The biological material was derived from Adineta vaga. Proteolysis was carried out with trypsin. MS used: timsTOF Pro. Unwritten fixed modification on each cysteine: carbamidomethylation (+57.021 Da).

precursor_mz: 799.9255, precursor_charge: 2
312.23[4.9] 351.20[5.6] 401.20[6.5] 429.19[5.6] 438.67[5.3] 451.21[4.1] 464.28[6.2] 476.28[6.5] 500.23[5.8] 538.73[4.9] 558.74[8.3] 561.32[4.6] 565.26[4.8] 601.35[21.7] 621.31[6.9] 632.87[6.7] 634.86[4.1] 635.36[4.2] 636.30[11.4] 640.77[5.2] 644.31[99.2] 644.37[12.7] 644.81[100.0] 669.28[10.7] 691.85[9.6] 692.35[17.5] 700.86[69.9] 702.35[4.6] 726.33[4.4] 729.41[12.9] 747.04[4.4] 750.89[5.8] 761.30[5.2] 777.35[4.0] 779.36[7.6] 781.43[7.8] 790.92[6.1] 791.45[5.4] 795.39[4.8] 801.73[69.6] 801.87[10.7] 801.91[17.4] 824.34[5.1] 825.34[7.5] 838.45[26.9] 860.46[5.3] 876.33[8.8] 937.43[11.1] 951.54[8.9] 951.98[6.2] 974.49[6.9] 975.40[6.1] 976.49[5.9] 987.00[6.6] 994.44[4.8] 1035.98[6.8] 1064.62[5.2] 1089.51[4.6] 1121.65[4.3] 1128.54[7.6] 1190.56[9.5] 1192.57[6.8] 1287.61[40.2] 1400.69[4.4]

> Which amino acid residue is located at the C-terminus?
Lysine (K).

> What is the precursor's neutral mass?
Evaluating 2 × (m/z − 1.00728) gives 1597.836 Da.

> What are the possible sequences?
VLLPSDNMQHIGFK, very strong

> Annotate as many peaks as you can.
{"351.20": "y3", "464.28": "y4", "601.35": "y5", "644.81": "b12-NH3^2", "729.41": "y6", "790.92": "p-H2O^2", "860.46": "y7", "974.49": "y8", "1089.51": "y9"}

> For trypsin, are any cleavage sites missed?
None present.

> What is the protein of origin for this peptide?
Ryanodine receptor (EDS130_LOCUS30046, A0A815CP32, Adineta ricciae), residues 737 to 750; the same sequence is also encoded elsewhere (other genes: 1).

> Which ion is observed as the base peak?
Peak m/z 644.81 -> b12-NH3^2: the first 12 residues (VLLPSDNMQHIG), charge 2+ after loss of ammonia.

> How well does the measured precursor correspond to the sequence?
A theoretical m/z of 799.9216 puts the error at +4.9 ppm.